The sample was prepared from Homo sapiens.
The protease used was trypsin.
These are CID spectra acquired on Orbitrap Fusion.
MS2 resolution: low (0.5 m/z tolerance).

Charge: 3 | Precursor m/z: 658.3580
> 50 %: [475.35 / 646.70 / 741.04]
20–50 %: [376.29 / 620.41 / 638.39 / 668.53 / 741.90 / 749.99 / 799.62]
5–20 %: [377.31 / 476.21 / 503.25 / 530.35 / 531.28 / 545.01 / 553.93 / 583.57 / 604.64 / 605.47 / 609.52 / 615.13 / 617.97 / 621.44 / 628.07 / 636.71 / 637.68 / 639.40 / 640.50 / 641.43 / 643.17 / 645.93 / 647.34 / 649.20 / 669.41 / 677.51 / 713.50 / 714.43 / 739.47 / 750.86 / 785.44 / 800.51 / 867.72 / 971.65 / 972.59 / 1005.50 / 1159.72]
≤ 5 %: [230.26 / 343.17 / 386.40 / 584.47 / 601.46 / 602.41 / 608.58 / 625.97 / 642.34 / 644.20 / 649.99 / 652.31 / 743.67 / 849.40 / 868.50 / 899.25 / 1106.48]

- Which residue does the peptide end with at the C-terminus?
  Residue: lysine (K).

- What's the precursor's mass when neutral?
  It is 1972.052 Da, since (m/z − 1.00728) × 3 gives that value.

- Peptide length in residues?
  A total of 12 residues.

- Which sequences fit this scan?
  #1 [+229.1629]-YQVPC[+57.0215]QTQTYVK[+229.1629] (prob. 99%)

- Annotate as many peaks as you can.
  741.04 b10-H2O++ | 475.35 y2 | 799.62 b11++ | 620.41 b3 | 668.53 b9++ | 376.29 y1 | 638.39 y3 | 749.99 b10++ | 553.93 b7++ | 476.21 y2 13C | 677.51 y9++ | 617.97 b8++ | 739.47 y4 | 639.40 y3 13C | 1005.50 b6 | 377.31 y1 13C | 1106.48 b7 | 602.41 b3-H2O